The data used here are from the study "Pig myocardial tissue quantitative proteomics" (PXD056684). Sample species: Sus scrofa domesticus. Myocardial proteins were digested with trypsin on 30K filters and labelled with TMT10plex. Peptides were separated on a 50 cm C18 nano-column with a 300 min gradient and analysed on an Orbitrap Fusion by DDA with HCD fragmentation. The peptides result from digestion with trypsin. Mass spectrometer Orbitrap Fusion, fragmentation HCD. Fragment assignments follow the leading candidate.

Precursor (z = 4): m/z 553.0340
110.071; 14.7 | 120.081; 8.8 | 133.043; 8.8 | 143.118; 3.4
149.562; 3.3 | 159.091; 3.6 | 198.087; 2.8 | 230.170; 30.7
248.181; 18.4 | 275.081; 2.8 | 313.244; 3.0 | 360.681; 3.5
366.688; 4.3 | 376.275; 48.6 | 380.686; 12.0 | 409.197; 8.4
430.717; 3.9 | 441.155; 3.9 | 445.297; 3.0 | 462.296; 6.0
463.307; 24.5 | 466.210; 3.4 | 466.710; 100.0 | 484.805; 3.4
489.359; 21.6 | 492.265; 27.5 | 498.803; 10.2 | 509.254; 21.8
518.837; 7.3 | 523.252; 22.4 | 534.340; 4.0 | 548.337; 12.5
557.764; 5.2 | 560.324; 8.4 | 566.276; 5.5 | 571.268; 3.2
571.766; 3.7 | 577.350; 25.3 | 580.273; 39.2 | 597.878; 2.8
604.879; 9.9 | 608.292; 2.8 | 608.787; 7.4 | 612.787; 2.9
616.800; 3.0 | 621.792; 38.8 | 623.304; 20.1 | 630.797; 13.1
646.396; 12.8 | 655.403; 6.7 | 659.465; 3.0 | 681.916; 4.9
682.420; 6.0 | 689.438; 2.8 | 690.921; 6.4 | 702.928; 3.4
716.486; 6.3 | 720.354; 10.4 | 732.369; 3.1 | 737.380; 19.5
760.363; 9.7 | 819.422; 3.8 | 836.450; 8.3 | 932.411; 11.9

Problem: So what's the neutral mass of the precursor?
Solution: Take the m/z, subtract 1.00728, multiply what remains by 4, and you get 2208.107 Da.

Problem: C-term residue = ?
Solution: Lysine, symbol K.

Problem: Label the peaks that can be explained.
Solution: 376.275 -> y1 +K[TMT6plex] | 463.307 -> y2 +S | 577.350 -> y3 +N | 737.380 -> y4 +C[Carbamidomethyl] | 836.450 -> y5 +V | 492.265 -> b2 +[TMT6plex]-FD | 623.304 -> b3 +M | 760.363 -> b4 +H | 380.686 -> b4++ | 409.197 -> b5++ +G | 932.411 -> b6 +D | 466.710 -> b6++ | 523.252 -> b7++ +I | 580.273 -> b8++ +N | 630.797 -> b9++ +T | 445.297 -> y2-H2O | 560.324 -> y3-NH3 | 720.354 -> y4-NH3 | 360.681 -> y4-NH3++ | 819.422 -> y5-NH3 | 571.268 -> b8-H2O++ | 621.792 -> b9-H2O++ | 732.369 -> a4 | 275.081 -> C[Carbamidomethyl]N internal | 441.155 -> DMHG internal | 110.071 -> imm(H) | 120.081 -> imm(F) | 133.043 -> imm(C(cam)) | 230.170 -> intact tag | 571.766 -> b8-H2O++ M+1

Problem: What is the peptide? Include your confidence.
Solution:
1) [TMT6plex]-FDMHGDINTIVC[Carbamidomethyl]NSK[TMT6plex] | 99%

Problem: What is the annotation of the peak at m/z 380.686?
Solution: At m/z 380.686 the ion is b4++, which denotes the first 4 residues (FDMH), charge 2+.

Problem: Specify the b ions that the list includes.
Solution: b2, b3, b4, b5, b6, b7, b8 and b9.

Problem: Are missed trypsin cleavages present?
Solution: None present.

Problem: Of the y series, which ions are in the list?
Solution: y1, y2, y3, y4 and y5.